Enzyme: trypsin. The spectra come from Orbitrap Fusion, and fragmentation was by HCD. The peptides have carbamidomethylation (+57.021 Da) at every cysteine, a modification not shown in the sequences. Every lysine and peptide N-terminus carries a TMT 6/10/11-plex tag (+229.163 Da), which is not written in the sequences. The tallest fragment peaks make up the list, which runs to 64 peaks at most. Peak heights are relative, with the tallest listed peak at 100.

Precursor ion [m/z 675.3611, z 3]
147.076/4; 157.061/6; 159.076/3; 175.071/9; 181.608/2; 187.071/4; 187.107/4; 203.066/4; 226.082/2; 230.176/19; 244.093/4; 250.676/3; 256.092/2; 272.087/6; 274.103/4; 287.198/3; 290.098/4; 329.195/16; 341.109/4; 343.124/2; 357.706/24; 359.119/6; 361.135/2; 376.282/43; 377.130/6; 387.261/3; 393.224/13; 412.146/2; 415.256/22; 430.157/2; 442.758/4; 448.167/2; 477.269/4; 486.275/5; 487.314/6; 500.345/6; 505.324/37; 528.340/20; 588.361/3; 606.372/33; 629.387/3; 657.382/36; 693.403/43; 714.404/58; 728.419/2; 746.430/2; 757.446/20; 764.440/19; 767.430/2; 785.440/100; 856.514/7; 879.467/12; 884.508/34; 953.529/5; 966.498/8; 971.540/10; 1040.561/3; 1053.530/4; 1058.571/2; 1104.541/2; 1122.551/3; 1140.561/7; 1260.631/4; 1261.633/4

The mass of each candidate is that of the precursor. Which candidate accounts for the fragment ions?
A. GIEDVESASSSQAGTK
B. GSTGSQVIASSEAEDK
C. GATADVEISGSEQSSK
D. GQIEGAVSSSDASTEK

Which one? D, GQIEGAVSSSDASTEK.

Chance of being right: 0.99
Explained peaks:
ion	m/z
int. SS-CO	147.08
int. SS-H2O	157.06
int. AS	159.08
int. SS	175.07
int. EG	187.07
int. VS	187.11
int. SD	203.07
int. SDA-H2O	256.09
int. SSD-H2O	272.09
int. SDA	274.10
b1	287.20
int. SSD	290.10
int. SSDA	361.14
y1	376.28
int. SSSD	377.13
a2	387.26
b2	415.26
y2-H2O	487.31
a3	500.35
y2	505.32
b3	528.34
y3-H2O	588.36
y3	606.37
a4	629.39
b4	657.38
y4	693.40
b5	714.40
y5-H2O	746.43
a6	757.45
y5	764.44
b6-H2O	767.43
b6	785.44
a7	856.51
y6	879.47
b7	884.51
b8-H2O	953.53
y7	966.50
b8	971.54
b9-H2O	1040.56
y8	1053.53
b9	1058.57
y9-H2O	1122.55
y9	1140.56
b11	1260.63
b11+i	1261.63